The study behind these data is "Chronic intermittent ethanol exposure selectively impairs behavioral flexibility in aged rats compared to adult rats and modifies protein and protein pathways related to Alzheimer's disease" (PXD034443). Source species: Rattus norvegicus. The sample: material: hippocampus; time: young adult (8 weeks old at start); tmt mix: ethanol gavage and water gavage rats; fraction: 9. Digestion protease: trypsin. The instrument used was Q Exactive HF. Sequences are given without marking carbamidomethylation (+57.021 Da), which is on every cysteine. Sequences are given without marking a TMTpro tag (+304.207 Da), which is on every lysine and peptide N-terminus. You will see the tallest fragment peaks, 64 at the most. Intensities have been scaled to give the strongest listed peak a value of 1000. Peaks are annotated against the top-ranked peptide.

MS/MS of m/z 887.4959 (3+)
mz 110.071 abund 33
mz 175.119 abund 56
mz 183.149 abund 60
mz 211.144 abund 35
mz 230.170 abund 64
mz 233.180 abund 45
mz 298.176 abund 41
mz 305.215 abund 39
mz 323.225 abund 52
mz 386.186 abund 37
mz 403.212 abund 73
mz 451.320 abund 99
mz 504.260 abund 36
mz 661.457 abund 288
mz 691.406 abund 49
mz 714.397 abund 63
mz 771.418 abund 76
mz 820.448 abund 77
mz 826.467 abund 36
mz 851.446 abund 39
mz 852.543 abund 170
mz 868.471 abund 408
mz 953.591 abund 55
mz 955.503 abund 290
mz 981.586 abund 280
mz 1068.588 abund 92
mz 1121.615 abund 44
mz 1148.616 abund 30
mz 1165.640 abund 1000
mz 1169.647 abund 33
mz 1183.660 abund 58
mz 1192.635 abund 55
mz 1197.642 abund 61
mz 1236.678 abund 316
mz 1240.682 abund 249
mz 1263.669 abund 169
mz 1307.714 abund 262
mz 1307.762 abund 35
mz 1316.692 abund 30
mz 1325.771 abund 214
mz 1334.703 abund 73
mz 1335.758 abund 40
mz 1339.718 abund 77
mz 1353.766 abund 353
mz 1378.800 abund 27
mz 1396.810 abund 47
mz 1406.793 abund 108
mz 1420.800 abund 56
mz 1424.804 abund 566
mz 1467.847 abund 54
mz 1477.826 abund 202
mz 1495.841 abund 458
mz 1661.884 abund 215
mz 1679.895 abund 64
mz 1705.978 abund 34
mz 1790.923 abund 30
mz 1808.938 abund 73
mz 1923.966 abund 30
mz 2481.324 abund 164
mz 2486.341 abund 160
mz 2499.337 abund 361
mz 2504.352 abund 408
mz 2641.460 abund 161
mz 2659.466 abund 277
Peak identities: 175.119 (y1), 183.149 (internal-PI-CO), 211.144 (internal-PI), 298.176 (internal-PIS), 305.215 (whole tag), 386.186 (y3-NH3), 403.212 (y3), 504.260 (y4), 714.397 (y6), 771.418 (y7), 851.446 (y8-NH3), 852.543 (b2), 868.471 (y8), 953.591 (a3), 955.503 (y9), 981.586 (b3), 1068.588 (y10), 1148.616 (y11-NH3), 1165.640 (y11), 1169.647 (b17-NH3++), 1183.660 (b4), 1236.678 (y12), 1240.682 (b5), 1307.714 (y13), 1325.771 (a6), 1335.758 (b6-H2O), 1353.766 (b6), 1396.810 (a7), 1406.793 (b7-H2O), 1420.800 (y14), 1424.804 (b7), 1467.847 (a8), 1477.826 (y15), 1495.841 (b8), 1661.884 (y16-H2O), 1679.895 (y16), 1705.978 (b10), 1790.923 (y17-H2O), 1808.938 (y17), 1923.966 (y18), 2486.341 (b18)
Candidate sequences:
  KDEW[Oxidation]GLAAPISPGPLTPMR	high
PTMs: oxidation on W4; Molecular formula: C108[13C]14H196N26[15N]4O33S; Monoisotopic mass: 2659.4653 Da; Intensity explained: 71%; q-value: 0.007; Protein match: Microtubule-associated protein 2 (Map2, P15146); Protein positions: 275-293